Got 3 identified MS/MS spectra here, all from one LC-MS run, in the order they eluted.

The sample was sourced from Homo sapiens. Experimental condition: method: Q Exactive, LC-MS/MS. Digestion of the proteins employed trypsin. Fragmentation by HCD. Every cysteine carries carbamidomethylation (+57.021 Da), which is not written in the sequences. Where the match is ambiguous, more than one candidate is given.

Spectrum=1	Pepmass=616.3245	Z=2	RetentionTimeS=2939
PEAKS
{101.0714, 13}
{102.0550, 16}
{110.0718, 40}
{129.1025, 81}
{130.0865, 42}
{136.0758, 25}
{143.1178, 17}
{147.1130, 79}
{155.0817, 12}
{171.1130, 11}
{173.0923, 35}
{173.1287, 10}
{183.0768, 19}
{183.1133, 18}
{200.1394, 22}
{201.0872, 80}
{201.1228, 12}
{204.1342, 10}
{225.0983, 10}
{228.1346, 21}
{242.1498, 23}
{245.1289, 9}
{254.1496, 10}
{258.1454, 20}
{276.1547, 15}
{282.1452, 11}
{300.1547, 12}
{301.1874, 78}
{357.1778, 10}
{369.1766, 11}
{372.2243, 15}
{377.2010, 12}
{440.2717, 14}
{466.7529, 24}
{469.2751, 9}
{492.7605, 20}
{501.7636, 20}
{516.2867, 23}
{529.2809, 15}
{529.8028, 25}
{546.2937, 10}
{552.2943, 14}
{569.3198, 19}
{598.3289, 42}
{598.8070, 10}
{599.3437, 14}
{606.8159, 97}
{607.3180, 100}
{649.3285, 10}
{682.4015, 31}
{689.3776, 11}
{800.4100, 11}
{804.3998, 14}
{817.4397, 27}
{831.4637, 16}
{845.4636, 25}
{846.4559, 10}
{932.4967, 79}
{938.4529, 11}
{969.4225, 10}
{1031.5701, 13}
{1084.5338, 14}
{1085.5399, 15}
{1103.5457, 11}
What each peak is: {"607.32": "precursor-18^2+", "129.10": "y1-18", "201.09": "b2", "932.50": "y7", "147.11": "y1", "130.09": "y1-17", "110.07": "immonium H", "173.09": "a2", "682.40": "y5", "136.08": "immonium Y", "845.46": "y6", "466.75": "y7^2+", "516.29": "y8^2+", "258.15": "internal AVS", "183.08": "b2-18", "569.32": "y4", "143.12": "internal AV-28", "102.06": "a1", "1085.54": "b9", "440.27": "y3", "552.29": "y4-17", "1031.57": "y8", "300.15": "b3", "282.15": "b3-18", "171.11": "internal AV", "369.18": "b4-18"}
Peptide: EAVSYIERHK (99%)
Mass error: -1.0 ppm; Explained intensity: 55%; Measured neutral mass: 1230.634 Da

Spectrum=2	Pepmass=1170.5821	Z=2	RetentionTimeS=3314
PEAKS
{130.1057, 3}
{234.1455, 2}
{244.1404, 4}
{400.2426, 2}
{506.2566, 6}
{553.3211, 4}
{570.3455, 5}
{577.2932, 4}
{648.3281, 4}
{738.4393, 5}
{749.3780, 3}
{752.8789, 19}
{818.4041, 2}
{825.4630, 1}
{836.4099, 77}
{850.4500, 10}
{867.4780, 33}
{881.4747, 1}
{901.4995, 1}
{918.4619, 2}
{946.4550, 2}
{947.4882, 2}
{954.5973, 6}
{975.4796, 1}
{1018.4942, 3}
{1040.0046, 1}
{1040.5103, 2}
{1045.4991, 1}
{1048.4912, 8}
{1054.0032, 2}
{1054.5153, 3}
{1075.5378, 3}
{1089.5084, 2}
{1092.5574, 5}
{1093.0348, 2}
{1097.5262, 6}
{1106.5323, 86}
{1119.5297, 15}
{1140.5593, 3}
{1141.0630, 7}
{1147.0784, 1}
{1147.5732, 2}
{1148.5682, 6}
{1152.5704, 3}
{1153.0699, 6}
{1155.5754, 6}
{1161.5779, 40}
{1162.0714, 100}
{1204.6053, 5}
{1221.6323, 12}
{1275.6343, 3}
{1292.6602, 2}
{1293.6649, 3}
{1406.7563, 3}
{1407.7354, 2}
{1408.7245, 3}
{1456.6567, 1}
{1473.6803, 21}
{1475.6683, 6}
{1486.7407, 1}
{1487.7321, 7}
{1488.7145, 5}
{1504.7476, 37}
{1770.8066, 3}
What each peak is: {"1162.07": "precursor-17^2+", "836.41": "y10", "1161.58": "precursor-18^2+", "1504.75": "b14", "867.48": "b8", "1473.68": "y16", "752.88": "b14^2+", "1119.53": "y13", "1221.63": "b11", "850.45": "b8-17", "1048.49": "y12", "1487.73": "b14-17", "506.26": "y6", "1097.53": "b23^2+", "738.44": "b7", "570.35": "b5", "1204.61": "b11-17", "577.29": "y7", "553.32": "b5-17", "648.33": "y8", "244.14": "b2", "1275.63": "b12-17", "1018.49": "b21^2+", "1293.66": "b12 M+1", "749.38": "y9", "1770.81": "y19", "234.15": "y2", "946.46": "b19^2+", "818.40": "y10-18", "1040.51": "y22-17^2+", "1292.66": "b12", "400.24": "b3", "1054.00": "b22^2+", "1045.50": "b22-17^2+", "1456.66": "y16-17", "1040.00": "y22-18^2+", "1486.74": "b14-18"}
Peptide: RSRVAPAEPQEAPDSTAAGGSASK (99%)
Mass error: +1.3 ppm; Explained intensity: 73%; Measured neutral mass: 2339.150 Da

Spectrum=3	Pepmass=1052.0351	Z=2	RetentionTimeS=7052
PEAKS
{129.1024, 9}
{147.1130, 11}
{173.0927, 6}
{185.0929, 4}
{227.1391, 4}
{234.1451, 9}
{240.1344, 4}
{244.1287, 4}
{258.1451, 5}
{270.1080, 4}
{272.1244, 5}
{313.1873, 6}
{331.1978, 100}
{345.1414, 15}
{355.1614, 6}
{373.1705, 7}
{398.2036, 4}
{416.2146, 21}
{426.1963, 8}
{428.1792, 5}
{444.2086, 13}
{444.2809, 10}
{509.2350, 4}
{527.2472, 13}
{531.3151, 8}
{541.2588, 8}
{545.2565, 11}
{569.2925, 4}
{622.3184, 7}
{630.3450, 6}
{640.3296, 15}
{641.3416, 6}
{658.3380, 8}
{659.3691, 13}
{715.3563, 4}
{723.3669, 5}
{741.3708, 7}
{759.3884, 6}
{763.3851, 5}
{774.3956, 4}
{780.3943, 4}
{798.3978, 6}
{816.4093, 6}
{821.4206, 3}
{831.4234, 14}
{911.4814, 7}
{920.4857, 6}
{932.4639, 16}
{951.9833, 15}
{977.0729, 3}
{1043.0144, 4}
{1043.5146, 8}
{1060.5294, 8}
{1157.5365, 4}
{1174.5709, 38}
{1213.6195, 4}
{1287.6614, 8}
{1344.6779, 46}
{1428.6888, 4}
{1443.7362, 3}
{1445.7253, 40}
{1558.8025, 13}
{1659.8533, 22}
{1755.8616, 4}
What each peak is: {"331.20": "y3", "1344.68": "y13", "1445.73": "y14", "1174.57": "y11", "1659.85": "y16", "416.21": "a5", "932.46": "y9", "345.14": "b4", "640.33": "b7-18", "831.42": "y8", "1558.80": "y15", "527.25": "b6-18", "444.21": "b5", "659.37": "y6", "147.11": "y1", "545.26": "b6", "444.28": "y4", "234.15": "y2", "129.10": "y1-18", "1043.51": "precursor-17^2+", "426.20": "b5-18", "1287.66": "y12", "531.32": "y5", "1060.53": "y10", "658.34": "b7", "741.37": "b8-18", "373.17": "internal TDGV", "911.48": "b10-18", "630.35": "a7", "313.19": "y3-18", "816.41": "b9", "173.09": "b2", "759.39": "b8", "798.40": "b9-18", "723.37": "y14^2+", "258.15": "internal GVT", "272.12": "internal DGV", "1157.54": "y11-17", "270.11": "b3-18", "185.09": "internal PS", "1428.69": "y14-17", "240.13": "internal GVT-18", "774.40": "y7", "821.42": "y16-18^2+"}
Peptide: ATDGVTLTGINQTGDQSLPSK (99%)
Mass error: +3.1 ppm; Explained intensity: 85%; Measured neutral mass: 2102.056 Da